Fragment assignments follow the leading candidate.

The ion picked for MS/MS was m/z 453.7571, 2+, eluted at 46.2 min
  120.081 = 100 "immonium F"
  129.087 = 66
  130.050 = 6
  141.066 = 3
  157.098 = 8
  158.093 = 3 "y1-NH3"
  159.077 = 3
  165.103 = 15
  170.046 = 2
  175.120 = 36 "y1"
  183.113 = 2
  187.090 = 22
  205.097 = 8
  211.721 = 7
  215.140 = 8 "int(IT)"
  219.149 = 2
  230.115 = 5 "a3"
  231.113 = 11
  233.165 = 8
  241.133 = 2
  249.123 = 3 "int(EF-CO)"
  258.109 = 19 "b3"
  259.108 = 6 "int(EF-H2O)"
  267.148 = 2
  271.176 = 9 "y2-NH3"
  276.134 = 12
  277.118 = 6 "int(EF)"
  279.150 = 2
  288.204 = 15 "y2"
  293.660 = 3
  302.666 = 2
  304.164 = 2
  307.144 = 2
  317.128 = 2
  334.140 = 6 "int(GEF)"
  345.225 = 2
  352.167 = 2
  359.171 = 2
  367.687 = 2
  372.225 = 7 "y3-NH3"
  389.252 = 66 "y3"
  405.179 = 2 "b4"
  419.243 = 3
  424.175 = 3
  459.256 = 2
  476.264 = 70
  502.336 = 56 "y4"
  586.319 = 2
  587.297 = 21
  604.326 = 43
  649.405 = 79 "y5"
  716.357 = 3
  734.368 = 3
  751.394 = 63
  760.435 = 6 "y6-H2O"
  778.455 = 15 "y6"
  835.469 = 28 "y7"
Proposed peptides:
  AGEFITLR, 0.99
Mods: none; Theoretical neutral mass: 905.4971 Da; Error: +2.8 ppm; Matched intensity: 54%; Cleavages seen: 7 of 7; Precursor neutral mass: 905.500 Da; Stretches of unproven order: none
Likely also present: GVFQGMIR, 2+, precursor 454.25. Ions: b2 157.098, b3 304.164, y3 419.243, y4 476.264, y5 604.326, y6 751.394

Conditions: Source species: Brucella abortus. Conditions of this sample: strain: 104-M; material: cells. Enzymatic digestion was performed using trypsin. Run on Q Exactive.